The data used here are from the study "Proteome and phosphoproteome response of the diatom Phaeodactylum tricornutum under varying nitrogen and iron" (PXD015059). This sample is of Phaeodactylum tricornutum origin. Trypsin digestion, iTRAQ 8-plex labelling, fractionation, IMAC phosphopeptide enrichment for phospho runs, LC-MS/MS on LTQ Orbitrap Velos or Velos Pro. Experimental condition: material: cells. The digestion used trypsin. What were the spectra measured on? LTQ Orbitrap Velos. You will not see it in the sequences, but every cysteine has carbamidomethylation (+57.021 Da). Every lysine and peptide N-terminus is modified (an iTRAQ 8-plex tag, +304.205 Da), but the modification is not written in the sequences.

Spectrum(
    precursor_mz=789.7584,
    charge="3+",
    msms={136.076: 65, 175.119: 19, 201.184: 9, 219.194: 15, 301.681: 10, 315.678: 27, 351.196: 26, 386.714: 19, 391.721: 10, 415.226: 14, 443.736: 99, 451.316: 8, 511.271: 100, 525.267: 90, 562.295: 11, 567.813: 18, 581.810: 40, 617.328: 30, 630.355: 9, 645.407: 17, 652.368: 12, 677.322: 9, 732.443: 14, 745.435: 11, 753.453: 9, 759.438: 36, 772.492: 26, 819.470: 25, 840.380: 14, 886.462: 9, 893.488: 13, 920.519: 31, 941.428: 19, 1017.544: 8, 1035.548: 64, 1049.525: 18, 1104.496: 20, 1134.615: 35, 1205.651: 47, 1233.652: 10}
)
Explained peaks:
* 175.119 = y1 +R
* 645.407 = y5
* 732.443 = y6 +S
* 819.470 = y7 +S
* 920.519 = y8 +T
* 1035.548 = y9 +D
* 1134.615 = y10 +V
* 567.813 = y10^2+
* 1205.651 = y11 +A
* 630.355 = b3 +STH
* 315.678 = b3^2+
* 351.196 = b4^2+ +A
* 386.714 = b5^2+ +A
* 415.226 = b6^2+ +G
* 886.462 = b7 +G
* 443.736 = b7^2+
* 1049.525 = b8 +Y
* 525.267 = b8^2+
* 581.810 = b9^2+ +I
* 1233.652 = b10 +A
* 617.328 = b10^2+
* 1017.544 = y9-18
* 136.076 = immonium Y
Likeliest peptide: STHAAGGYIAVDTSSPIFLR
Match probability: 99%
Not ruled out: nothing close
Molecular formula: C99[13C]7H167N28[15N]O32 | Mass error: -0.1 ppm | Bond coverage: 14 of 19 | Protein match: GLNA, glutamine synthase (GLNA, B7G6Q6) | Protein positions: 146-165 | Measured neutral mass: 2366.253 Da | Order taken from the database: S1-H3, P16-L19